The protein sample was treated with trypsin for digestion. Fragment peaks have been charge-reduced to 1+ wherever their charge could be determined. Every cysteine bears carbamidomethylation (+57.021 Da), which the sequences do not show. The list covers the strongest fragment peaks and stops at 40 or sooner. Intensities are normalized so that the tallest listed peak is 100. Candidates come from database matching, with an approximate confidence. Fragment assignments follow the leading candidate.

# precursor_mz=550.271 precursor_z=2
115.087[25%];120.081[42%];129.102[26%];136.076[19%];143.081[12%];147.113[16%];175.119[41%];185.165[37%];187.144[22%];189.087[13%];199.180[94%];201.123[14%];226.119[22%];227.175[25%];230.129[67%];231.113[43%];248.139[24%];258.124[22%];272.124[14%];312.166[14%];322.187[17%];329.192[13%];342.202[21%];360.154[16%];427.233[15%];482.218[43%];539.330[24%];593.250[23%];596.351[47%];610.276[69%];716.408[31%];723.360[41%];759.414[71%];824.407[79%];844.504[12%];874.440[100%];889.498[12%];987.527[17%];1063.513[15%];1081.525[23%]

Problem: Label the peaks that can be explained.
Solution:
175.119,y1
322.187,y2
482.218,y3
610.276,y4
723.360,y5
824.407,y6
593.250,y4-NH3
258.124,b2-H2O
360.154,b3-NH3
248.139,a2
120.081,imm(F)

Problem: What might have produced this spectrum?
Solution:
* QFTLQCFR	firm

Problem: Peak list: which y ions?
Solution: y1, y2, y3, y4, y5 and y6.

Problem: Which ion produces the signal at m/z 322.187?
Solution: m/z 322.187 corresponds to y2, i.e. the last 2 residues (FR), charge 1+.

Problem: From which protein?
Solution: E3 ubiquitin-protein ligase (LOC118271145, A0A9R0EW96, Spodoptera frugiperda), residues 1474 to 1481 (not unique: other genes encoding it, 1).